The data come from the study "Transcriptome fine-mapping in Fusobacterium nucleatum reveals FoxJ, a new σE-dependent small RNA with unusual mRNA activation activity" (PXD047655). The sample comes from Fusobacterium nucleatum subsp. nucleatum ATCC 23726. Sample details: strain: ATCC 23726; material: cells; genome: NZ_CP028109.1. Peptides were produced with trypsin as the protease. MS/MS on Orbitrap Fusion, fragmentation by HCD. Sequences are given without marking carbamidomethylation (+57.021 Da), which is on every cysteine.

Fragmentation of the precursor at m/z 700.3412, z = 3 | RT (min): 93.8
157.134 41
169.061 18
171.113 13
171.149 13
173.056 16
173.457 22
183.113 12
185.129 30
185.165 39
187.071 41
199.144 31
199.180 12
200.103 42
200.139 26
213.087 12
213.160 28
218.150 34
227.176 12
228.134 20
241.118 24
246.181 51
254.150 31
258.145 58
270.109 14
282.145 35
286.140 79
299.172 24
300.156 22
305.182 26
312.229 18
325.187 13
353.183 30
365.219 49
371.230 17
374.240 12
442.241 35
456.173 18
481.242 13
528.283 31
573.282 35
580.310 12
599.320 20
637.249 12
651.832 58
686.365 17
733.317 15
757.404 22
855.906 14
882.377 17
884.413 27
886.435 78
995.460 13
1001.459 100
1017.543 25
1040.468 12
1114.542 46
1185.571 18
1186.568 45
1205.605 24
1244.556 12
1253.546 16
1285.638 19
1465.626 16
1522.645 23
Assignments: a(2)+ at 157.134, b(2)+ at 185.129, y(2)+ at 246.181, y(15)++ at 855.906, y(16)++ at 884.413
Plausible peptides:
#1 IAFGPDEEIGRGADYFDVK (confidence 90%)
Mods: none
Elemental formula: C95H139N23O31
Theoretical neutral mass: 2098.0007 Da
Cleavages seen: 4 of 18
Organism: Fusobacterium nucleatum
Observed mass: 2098.002 Da